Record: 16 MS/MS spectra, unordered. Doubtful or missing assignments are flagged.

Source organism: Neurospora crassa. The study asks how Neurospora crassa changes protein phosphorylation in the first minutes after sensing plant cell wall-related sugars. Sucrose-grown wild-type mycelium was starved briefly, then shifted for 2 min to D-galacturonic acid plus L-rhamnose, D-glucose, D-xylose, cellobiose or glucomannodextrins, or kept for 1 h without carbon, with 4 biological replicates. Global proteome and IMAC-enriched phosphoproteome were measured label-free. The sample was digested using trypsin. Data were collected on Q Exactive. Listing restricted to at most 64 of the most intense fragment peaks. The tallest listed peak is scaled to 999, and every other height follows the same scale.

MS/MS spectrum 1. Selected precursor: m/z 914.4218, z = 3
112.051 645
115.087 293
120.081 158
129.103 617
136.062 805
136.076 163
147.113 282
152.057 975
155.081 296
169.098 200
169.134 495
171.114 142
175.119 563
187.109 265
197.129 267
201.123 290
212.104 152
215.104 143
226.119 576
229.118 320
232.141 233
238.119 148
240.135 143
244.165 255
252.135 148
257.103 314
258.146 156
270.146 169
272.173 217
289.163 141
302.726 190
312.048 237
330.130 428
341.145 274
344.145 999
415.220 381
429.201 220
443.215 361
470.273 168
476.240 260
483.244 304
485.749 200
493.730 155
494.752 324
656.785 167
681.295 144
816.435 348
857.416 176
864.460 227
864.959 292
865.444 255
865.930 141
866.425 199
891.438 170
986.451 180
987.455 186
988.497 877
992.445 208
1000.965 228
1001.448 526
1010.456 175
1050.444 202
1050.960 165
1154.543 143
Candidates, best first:
  IDPQDATGKDVS[Phospho]DSELPGTSAVAEEK as its M+2 isotope 0.25
  IDPQDAT[Phospho]GKDVSDSELPGTSAVAEEK as its M+2 isotope 0.15
  IDPQDATGKDVSDS[Phospho]ELPGTSAVAEEK as its M+2 isotope 0.15
The site of the modification is ambiguous.
Fragment annotation, assuming the first:
- y1, 147.113
- y4, 476.240
- y9, 891.438
- y10, 988.497
- y10^2, 494.752
- b2, 229.118
- y1-18, 129.103
- y2-18, 258.146
- y10-18^2, 485.749
- a2, 201.123

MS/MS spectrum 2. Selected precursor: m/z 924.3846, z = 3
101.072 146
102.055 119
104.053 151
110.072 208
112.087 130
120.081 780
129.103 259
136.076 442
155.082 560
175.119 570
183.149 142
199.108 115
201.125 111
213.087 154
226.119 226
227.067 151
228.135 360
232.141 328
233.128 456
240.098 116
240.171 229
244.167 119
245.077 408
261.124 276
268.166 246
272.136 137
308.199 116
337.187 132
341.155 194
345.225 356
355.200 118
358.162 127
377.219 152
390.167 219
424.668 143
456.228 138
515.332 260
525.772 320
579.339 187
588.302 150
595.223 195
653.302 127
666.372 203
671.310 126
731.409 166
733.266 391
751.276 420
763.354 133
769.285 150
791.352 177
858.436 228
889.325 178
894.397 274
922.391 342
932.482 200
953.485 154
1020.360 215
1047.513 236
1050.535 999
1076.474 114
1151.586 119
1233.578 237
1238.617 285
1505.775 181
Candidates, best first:
  RTES[Phospho]GMFMPYEQGEDSNSEGLLGR as its M+1 isotope 0.55
  RT[Phospho]ESGMFMPYEQGEDSNSEGLLGR as its M+1 isotope 0.30
  RT[Phospho]ESGMFMPYEQ[Deamidated]GEDSNSEGLLGR 0.05
Fragment annotation, assuming the first:
- y1, 175.119
- y2, 232.141
- y3, 345.225
- y5, 515.332
- y7, 731.409
- y9, 932.482
- y10, 1047.513
- y12, 1233.578
- b7, 889.325
- b8, 1020.360
- b12^2, 769.285
- b4-98, 456.228
- b7-98, 791.352
- b8-98, 922.391
- int PYE, 390.167
- imm Q, 101.072
- imm E, 102.055
- imm M, 104.053
- imm R-17, 112.087
- imm F, 120.081
- imm Y, 136.076

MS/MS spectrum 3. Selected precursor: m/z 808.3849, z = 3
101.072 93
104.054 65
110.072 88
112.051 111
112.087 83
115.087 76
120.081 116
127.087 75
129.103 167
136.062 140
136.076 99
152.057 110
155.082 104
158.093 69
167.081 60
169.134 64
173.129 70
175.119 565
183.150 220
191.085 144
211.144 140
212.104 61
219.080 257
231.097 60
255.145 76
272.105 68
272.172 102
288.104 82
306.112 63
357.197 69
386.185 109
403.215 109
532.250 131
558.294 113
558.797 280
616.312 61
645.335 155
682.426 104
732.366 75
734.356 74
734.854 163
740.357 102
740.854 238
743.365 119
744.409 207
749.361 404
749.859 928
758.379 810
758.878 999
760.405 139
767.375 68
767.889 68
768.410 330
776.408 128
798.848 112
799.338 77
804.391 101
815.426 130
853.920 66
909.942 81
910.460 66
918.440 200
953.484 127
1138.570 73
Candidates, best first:
  M[Oxidation]ASLSVS[Phospho]DPNLAQRPMTSPAPR as its M+1 isotope 0.45
  M[Oxidation]ASLS[Phospho]VSDPNLAQRPMTSPAPR as its M+1 isotope 0.40
The site of the modification is ambiguous.
Fragment annotation, assuming the first:
- y1, 175.119
- y2, 272.172
- y14^2, 768.410
- b2, 219.080
- b3, 306.112
- y1-17, 158.093
- y2-17, 255.145
- y18-98^2, 953.484
- b2-64, 155.082
- b3-18, 288.104
- a2, 191.085
- imm Q, 101.072
- imm M, 104.054
- imm R-17, 112.087

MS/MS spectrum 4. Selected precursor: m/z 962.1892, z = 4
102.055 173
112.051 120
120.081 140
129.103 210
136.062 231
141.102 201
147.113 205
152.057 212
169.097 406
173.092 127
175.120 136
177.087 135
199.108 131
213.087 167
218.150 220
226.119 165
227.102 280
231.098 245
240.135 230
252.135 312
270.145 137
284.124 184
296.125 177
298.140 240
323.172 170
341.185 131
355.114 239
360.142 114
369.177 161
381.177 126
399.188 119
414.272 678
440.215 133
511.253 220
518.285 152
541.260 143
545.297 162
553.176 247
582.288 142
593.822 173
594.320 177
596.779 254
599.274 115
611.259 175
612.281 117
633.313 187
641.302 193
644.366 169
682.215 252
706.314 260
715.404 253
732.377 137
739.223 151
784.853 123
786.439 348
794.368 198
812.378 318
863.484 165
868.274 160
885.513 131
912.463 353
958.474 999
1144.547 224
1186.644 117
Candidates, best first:
  APEAAAATEPATEAAAET[Phospho]PATEETPAATEEVAATEPVAK as its M+1 isotope 0.35
  APEAAAATEPATEAAAETPATEET[Phospho]PAATEEVAATEPVAK as its M+1 isotope 0.25
  APEAAAATEPATEAAAETPATEETPAAT[Phospho]EEVAATEPVAK as its M+1 isotope 0.20
The site of the modification is ambiguous.
Fragment annotation, assuming the first:
- y1, 147.113
- y2, 218.150
- y4, 414.272
- y6, 644.366
- y7, 715.404
- y8, 786.439
- y9, 885.513
- b2, 169.097
- b3, 298.140
- b4, 369.177
- b5, 440.215
- b6, 511.253
- b7, 582.288
- b9, 812.378
- y1-18, 129.103
- b9-18, 794.368
- a2, 141.102
- a3, 270.145
- a4, 341.185
- int PAA, 240.135
- int TEE, 360.142
- int ATEP, 399.188
- int PATEAA, 541.260
- imm E, 102.055

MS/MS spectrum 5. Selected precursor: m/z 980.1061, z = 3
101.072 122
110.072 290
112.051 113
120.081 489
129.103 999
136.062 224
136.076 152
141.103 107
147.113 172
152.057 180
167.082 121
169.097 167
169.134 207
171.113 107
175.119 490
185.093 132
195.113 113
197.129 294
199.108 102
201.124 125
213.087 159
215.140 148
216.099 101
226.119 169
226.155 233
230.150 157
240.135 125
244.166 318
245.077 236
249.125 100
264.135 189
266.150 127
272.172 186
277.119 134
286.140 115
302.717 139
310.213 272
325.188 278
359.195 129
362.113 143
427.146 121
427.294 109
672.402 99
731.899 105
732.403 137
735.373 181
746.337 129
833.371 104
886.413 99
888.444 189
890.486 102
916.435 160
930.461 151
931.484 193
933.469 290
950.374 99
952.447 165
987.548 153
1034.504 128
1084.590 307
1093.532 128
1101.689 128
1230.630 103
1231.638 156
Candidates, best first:
  TKEGNTDPSSTSHPTS[Phospho]PVTPTSASSLDR as its M+1 isotope 0.40
  TKEGNTDPSSTS[Phospho]HPTSPVTPTSASSLDR as its M+1 isotope 0.20
  TKEGNTDPSSTSHPT[Phospho]SPVTPTSASSLDR as its M+1 isotope 0.10
  TKEGNTDPS[Phospho]STSHPTSPVTPTSASSLDR as its M+1 isotope 0.05
The site of the modification is ambiguous.
Fragment annotation, assuming the first:
- y1, 175.119
- y7, 735.373
- y9, 933.469
- y10, 1034.504
- y12, 1230.630
- b2, 230.150
- b3, 359.195
- b7, 746.337
- y9-17, 916.435
- imm H, 110.072
- y12 iso1, 1231.638

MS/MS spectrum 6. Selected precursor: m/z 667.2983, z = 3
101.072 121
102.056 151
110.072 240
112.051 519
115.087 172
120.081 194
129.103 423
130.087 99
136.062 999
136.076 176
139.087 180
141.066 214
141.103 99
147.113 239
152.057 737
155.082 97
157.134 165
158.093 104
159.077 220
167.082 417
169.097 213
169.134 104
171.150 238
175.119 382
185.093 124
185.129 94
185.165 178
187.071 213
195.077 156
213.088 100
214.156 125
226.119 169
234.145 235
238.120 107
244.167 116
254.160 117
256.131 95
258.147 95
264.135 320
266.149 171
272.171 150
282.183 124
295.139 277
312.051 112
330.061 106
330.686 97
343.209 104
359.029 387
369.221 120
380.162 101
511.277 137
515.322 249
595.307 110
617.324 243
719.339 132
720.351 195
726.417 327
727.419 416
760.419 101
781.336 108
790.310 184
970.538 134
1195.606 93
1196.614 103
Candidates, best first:
  ADAGDHPGS[Phospho]PPSASASPALSK 0.65
  ADAGDHPGSPPS[Phospho]ASASPALSK 0.15
The site of the modification is ambiguous.
Fragment annotation, assuming the first:
- y1, 147.113
- y2, 234.145
- y5, 515.322
- y8, 760.419
- b2, 187.071
- y1-18, 129.103
- y1-17, 130.087
- b9-98, 790.310
- a2, 159.077
- imm H, 110.072

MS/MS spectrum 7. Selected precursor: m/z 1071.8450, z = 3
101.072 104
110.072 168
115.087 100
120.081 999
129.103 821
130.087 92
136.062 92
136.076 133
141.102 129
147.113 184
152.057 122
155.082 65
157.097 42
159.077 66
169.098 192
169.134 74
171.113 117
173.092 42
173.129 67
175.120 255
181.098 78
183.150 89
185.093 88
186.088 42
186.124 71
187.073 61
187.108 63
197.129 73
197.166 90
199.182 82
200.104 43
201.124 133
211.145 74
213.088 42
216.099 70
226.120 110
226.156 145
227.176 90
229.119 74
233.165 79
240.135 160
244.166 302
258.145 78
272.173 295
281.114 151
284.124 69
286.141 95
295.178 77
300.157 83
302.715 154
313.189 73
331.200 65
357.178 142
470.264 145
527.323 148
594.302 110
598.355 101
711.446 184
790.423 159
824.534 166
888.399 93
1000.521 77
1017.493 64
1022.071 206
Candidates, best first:
  KLGLDAILGQSSTAVSNTDGKTS[Phospho]PVGS[Phospho]HSPK as its M+1 isotope 0.30
  KLGLDAILGQSSTAVSNTDGKTS[Phospho]PVGSHS[Phospho]PK as its M+1 isotope 0.25
  KLGLDAILGQSSTAVSNTDGKT[Phospho]SPVGS[Phospho]HSPK as its M+1 isotope 0.05
The site of the modification is ambiguous.
Fragment annotation, assuming the first:
- y1, 147.113
- y2, 244.166
- y3, 331.200
- y8, 888.399
- b5, 527.323
- b6, 598.355
- b7, 711.446
- b8, 824.534
- y1-18, 129.103
- y1-17, 130.087
- y2-18, 226.156
- y3-18, 313.189
- y3-18^2, 157.097
- y4-17^2, 226.120
- y6-98, 594.302
- y8-98, 790.423
- b3-18^2, 141.102
- int AVS-18, 240.135
- int AVS, 258.145
- int GLD, 286.141
- int LDA, 300.157
- int GLDA, 357.178
- imm Q, 101.072
- imm H, 110.072

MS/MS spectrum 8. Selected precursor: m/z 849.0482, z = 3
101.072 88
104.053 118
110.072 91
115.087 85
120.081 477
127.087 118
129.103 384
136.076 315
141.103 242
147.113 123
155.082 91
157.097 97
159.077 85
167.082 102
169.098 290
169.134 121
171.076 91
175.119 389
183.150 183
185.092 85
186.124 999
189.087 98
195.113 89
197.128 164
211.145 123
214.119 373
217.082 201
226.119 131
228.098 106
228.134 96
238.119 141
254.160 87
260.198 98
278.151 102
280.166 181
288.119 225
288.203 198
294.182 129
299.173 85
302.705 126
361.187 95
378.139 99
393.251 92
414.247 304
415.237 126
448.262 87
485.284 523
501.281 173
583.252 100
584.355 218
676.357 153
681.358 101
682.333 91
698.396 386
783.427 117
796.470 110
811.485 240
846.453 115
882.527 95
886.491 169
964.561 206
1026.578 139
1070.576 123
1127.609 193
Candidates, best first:
  NVFSSNHGGNSMSTGSALNVAGS[Phospho]IR as its M+1 isotope 0.95
Fragment annotation:
- y1, 175.119
- y2, 288.203
- y6, 682.333
- b2, 214.119
- b3, 361.187
- y4-98, 414.247
- y5-98, 485.284
- y6-98, 584.355
- y7-98, 698.396
- y8-98, 811.485
- y11-98, 1026.578
- y12-98, 1127.609
- a2, 186.124
- int TG, 159.077
- int ST-18, 171.076
- int ST, 189.087
- int LN, 228.134
- int ALN, 299.173
- imm M, 104.053
- imm H, 110.072
- imm F, 120.081

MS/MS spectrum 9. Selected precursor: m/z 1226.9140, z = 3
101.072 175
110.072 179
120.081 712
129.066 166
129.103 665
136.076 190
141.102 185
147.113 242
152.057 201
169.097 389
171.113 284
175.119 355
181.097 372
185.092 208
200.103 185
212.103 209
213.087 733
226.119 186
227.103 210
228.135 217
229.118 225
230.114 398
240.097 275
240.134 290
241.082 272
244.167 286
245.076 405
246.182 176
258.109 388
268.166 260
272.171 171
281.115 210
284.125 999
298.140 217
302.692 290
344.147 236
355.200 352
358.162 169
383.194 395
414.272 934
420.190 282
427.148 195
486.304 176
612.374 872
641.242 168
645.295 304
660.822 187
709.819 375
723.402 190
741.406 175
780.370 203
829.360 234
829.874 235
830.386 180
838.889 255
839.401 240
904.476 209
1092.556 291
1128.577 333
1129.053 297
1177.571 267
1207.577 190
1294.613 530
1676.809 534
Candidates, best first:
  QEPT[Phospho]PERELGTIDEVAGVPDAVSDSTYEPTPAVK as its M+1 isotope 0.70
  QEPTPERELGT[Phospho]IDEVAGVPDAVSDSTYEPTPAVK as its M+1 isotope 0.15
The site of the modification is ambiguous.
Fragment annotation, assuming the first:
- y1, 147.113
- y2, 246.182
- y4, 414.272
- y6, 612.374
- y7, 741.406
- y8, 904.476
- y10, 1092.556
- y11, 1207.577
- y12, 1294.613
- y16, 1676.809
- y16^2, 838.889
- b2, 258.109
- y1-18, 129.103
- y7-18, 723.402
- y16-17^2, 830.386
- b2-18, 240.097
- b2-17, 241.082
- b14-18^2, 829.360
- a1, 101.072
- a2, 230.114
- int VAG, 228.135
- int PAV, 268.166
- int PDA, 284.125
- int DEV, 344.147
- int IDE, 358.162
- int VPDA, 383.194
- imm Y, 136.076

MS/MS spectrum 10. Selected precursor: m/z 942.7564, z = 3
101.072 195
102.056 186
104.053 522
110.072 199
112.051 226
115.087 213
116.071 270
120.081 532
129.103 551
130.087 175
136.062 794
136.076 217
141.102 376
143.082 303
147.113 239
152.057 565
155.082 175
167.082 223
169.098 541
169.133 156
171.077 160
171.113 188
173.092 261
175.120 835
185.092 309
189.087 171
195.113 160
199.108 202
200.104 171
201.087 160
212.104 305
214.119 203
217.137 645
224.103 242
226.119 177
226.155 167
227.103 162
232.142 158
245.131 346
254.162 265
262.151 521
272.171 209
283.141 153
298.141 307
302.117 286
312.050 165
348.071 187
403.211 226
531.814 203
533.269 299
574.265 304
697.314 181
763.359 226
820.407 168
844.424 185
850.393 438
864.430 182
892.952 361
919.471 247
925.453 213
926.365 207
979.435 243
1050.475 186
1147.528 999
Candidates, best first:
  MLTTSSGLM[Oxidation]T[Phospho]PTGTTTPAESTEAAESR as its M+2 isotope 0.25
  MLTTS[Phospho]SGLM[Oxidation]TPTGTTTPAESTEAAESR as its M+2 isotope 0.10
  MLTTSSGLM[Oxidation]TPTGTTT[Phospho]PAESTEAAESR as its M+2 isotope 0.10
  MLT[Phospho]TSSGLM[Oxidation]TPTGTTTPAESTEAAESR as its M+2 isotope 0.10
The site of the modification is ambiguous.
Fragment annotation, assuming the first:
- y1, 175.120
- y2, 262.151
- y5, 533.269
- y7, 763.359
- y8, 850.393
- y9, 979.435
- y10, 1050.475
- y11, 1147.528
- y11^2, 574.265
- b2, 245.131
- a2, 217.137
- int PAE, 298.141
- imm E, 102.056
- imm M, 104.053

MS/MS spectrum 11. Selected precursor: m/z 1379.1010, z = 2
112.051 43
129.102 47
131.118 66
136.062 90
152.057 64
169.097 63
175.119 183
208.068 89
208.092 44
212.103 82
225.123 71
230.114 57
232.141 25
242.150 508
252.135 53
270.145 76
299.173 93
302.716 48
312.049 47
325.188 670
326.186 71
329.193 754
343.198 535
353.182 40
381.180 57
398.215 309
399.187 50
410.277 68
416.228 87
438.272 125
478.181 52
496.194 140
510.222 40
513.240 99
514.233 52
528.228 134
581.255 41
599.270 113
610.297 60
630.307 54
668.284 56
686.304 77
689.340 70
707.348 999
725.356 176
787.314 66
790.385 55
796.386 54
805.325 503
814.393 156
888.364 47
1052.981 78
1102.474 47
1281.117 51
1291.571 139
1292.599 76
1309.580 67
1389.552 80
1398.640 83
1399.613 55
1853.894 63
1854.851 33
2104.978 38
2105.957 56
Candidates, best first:
  LQTIPATEEASKPSGMET[Phospho]PPDS[Phospho]PGR as its M+1 isotope 0.75
  LQTIPATEEAS[Phospho]KPSGMETPPDS[Phospho]PGR as its M+1 isotope 0.10
The site of the modification is ambiguous.
Fragment annotation, assuming the first:
- y1, 175.119
- y2, 232.141
- y3, 329.193
- y4, 496.194
- y7, 805.325
- b2, 242.150
- b3, 343.198
- y4-98, 398.215
- y4-18, 478.181
- y5-98, 513.240
- y6-98, 610.297
- y7-98, 707.348
- y7-18, 787.314
- y8-98, 888.364
- y13-98, 1389.552
- b2-17, 225.123
- b3-18, 325.188
- b4-18, 438.272
- b18-98, 1853.894
- int PA, 169.097
- int QT-18, 212.103
- int QT, 230.114
- int PAT-18, 252.135
- int PAT, 270.145
- int PATE, 399.187
- int PATEE, 528.228
- int PATEEA, 599.270

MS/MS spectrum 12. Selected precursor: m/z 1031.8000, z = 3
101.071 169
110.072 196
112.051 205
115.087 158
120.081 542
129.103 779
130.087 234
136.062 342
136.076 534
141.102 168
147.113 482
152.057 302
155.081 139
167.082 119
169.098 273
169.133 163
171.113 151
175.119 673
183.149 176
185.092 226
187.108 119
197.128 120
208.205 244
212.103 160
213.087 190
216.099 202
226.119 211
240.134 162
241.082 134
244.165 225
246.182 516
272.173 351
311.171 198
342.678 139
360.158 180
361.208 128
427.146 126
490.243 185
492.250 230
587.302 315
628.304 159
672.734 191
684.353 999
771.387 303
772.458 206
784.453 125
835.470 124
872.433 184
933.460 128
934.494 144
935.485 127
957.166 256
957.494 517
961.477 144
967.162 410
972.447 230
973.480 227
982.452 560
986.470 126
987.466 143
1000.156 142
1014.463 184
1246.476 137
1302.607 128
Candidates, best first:
  KKSISDLSEDSYAQS[Phospho]ATTNNTSPPPSMR as its M+1 isotope 0.30
  KKSISDLSEDSY[Phospho]AQSATTNNTSPPPSMR as its M+1 isotope 0.15
  KKSISDLS[Phospho]EDSYAQSATTNNTSPPPSMR as its M+1 isotope 0.10
  KKSISDLSEDS[Phospho]YAQSATTNNTSPPPSMR as its M+1 isotope 0.10
The site of the modification is ambiguous.
Fragment annotation, assuming the first:
- y1, 175.119
- y4, 490.243
- y5, 587.302
- y6, 684.353
- y6^2, 342.678
- y7, 771.387
- y8, 872.433
- y9, 986.470
- y12, 1302.607
- b2^2, 129.103
- b7, 772.458
- imm Q, 101.071
- imm Y, 136.076
- y9 iso1, 987.466

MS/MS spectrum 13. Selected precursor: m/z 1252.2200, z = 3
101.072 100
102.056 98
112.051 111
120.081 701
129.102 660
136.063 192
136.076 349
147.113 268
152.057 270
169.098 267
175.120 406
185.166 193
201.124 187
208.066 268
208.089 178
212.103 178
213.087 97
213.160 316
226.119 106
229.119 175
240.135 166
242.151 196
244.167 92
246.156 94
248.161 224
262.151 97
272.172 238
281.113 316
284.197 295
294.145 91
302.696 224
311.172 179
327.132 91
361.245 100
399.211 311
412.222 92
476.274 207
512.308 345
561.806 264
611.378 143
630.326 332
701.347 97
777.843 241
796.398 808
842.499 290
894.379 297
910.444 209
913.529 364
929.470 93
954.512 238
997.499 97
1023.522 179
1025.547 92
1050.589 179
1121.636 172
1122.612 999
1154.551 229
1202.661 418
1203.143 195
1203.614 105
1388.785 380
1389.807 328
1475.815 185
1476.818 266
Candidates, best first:
  KTQVEDLDNS[Phospho]SDDESDIEAGDSSLPAGSQAVIHSR as its M+2 isotope 0.15
  KTQVEDLDNSS[Phospho]DDESDIEAGDSSLPAGSQAVIHSR as its M+2 isotope 0.15
  KTQVEDLDNSSDDESDIEAGDS[Phospho]SLPAGSQAVIHSR as its M+2 isotope 0.10
  KTQVEDLDNSSDDES[Phospho]DIEAGDSSLPAGSQAVIHSR as its M+2 isotope 0.10
The site of the modification is ambiguous.
Fragment annotation, assuming the first:
- y1, 175.120
- y2, 262.151
- y3, 399.211
- y9, 954.512
- y10, 1025.547
- y11, 1122.612
- y11^2, 561.806
- b6, 701.347
- b8, 929.470
- imm Q, 101.072
- imm E, 102.056

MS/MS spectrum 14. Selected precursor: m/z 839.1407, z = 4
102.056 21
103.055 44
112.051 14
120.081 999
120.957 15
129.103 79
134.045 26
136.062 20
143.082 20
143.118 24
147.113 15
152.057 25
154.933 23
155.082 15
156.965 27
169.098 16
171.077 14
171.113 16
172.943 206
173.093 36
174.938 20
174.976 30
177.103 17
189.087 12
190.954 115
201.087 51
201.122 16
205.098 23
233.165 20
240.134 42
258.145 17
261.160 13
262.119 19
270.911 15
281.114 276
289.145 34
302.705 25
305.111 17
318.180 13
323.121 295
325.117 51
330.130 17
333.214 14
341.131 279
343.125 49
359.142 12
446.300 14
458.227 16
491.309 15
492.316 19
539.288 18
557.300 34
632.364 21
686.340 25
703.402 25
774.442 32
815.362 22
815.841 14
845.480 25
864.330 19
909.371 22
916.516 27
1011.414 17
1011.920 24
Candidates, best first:
  STSEST[Phospho]PTPTT[Phospho]PAFAATATSAAGAVAAAAADLSVK as its M+1 isotope 0.10
  STS[Phospho]ESTPTPTT[Phospho]PAFAATATSAAGAVAAAAADLSVK as its M+1 isotope 0.05
  STSEST[Phospho]PT[Phospho]PTTPAFAATATSAAGAVAAAAADLSVK as its M+1 isotope 0.05
  STSESTPT[Phospho]PTT[Phospho]PAFAATATSAAGAVAAAAADLSVK as its M+1 isotope 0.05
The site of the modification is ambiguous.
Fragment annotation, assuming the first:
- y1, 147.113
- y3, 333.214
- y4, 446.300
- y6, 632.364
- y7, 703.402
- y8, 774.442
- y9, 845.480
- y10, 916.516
- b2, 189.087
- y1-18, 129.103
- b2-18, 171.077
- imm E, 102.056
- imm F, 120.081

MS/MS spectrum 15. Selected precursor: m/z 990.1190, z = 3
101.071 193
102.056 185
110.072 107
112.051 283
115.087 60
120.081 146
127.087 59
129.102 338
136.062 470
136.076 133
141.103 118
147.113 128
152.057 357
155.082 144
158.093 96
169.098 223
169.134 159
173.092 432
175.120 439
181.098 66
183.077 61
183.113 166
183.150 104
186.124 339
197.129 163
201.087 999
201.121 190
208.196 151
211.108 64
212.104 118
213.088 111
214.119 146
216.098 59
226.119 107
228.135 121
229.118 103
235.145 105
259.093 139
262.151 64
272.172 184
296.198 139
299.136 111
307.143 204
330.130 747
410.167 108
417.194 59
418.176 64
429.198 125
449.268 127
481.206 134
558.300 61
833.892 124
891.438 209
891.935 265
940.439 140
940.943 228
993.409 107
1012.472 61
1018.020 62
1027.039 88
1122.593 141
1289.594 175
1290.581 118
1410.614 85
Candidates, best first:
  AEEVQGSATAPVVLASS[Phospho]PAKNADEEQC[Carbamidomethyl]K as its M+2 isotope 0.65
  AEEVQGSATAPVVLAS[Phospho]SPAKNADEEQC[Carbamidomethyl]K as its M+2 isotope 0.20
The site of the modification is ambiguous.
Fragment annotation, assuming the first:
- y1, 147.113
- y2, 307.143
- b2, 201.087
- b3, 330.130
- b4, 429.198
- b27^2, 1410.614
- y1-18, 129.102
- y3-18, 417.194
- y3-17, 418.176
- b2-18, 183.077
- a2, 173.092
- int GSA, 216.098
- int PVV, 296.198
- imm Q, 101.071
- imm E, 102.056

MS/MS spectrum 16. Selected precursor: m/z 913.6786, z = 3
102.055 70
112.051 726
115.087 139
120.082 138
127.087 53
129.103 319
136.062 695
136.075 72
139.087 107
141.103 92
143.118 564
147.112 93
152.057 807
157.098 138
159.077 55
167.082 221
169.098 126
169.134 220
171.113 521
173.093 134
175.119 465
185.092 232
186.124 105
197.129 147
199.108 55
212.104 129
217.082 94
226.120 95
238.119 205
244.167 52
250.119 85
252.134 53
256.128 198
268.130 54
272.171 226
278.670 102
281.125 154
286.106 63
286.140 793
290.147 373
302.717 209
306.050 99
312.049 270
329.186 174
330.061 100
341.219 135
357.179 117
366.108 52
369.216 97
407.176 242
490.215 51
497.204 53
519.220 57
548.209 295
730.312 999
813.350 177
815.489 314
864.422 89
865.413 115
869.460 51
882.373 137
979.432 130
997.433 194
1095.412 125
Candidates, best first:
  GLDAPS[Phospho]AITDS[Phospho]PNSSAPST[Phospho]PNNDDR 0.25
  GLDAPSAITDS[Phospho]PNSS[Phospho]APST[Phospho]PNNDDR 0.20
  GLDAPS[Phospho]AITDSPNSS[Phospho]APST[Phospho]PNNDDR 0.10
  GLDAPSAITDS[Phospho]PNS[Phospho]SAPST[Phospho]PNNDDR 0.10
The site of the modification is ambiguous.
Fragment annotation, assuming the first:
- y1, 175.119
- y2, 290.147
- y4, 519.220
- y6, 730.312
- y9, 1095.412
- y9^2, 548.209
- b2, 171.113
- b3, 286.140
- b4, 357.179
- y7-98, 813.350
- y7-98^2, 407.176
- y9-98, 997.433
- b3-18, 268.130
- a2, 143.118
- int SAP-18, 238.119
- int SAP, 256.128
- int PST[Phospho], 366.108